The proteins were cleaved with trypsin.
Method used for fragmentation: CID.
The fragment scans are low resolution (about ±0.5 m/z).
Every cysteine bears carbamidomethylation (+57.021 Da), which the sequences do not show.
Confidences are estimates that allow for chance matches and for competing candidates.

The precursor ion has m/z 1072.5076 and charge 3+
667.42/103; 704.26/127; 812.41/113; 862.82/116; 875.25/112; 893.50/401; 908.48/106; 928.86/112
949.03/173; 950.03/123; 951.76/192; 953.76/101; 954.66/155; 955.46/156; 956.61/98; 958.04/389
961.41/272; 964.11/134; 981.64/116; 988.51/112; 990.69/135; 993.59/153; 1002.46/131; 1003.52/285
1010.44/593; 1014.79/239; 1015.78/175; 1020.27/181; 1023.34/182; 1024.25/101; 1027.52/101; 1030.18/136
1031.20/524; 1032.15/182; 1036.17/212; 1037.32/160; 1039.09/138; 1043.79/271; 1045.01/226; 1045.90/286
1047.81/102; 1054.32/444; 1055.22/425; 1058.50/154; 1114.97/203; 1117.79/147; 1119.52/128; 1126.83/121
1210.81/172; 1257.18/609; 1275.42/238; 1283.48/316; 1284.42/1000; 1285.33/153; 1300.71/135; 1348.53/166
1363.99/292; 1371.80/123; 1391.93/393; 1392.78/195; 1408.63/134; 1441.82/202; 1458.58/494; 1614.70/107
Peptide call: [Acetyl]-MMESQPLQAATAEPHGAGAADDQAGAPAVVPGK [0.90]
Formula: C135H215N39O48S2 | Monoisotopic mass: 3214.5023 Da | Error: -0.4 ppm | Share of listed intensity explained: 31% | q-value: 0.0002 | Precursor neutral mass: 3214.501 Da | Residues the ladder does not order: M1-E3, S4-Q5, P6-Q8, A10-T11, P14-A19, A20-D21, D22-A26, P27-V29, P31-K33
Interpreted peaks: {"y7": 667.42, "y20++": 893.50, "y21++": 958.04, "b19++": 961.41, "y22++": 993.59, "b21++": 1054.32, "b9": 1058.50, "y25++": 1114.97, "b26++ or y28-H2O++": 1275.42, "y28++": 1284.42, "y30++": 1391.93, "b29++": 1408.63, "b30++": 1458.58}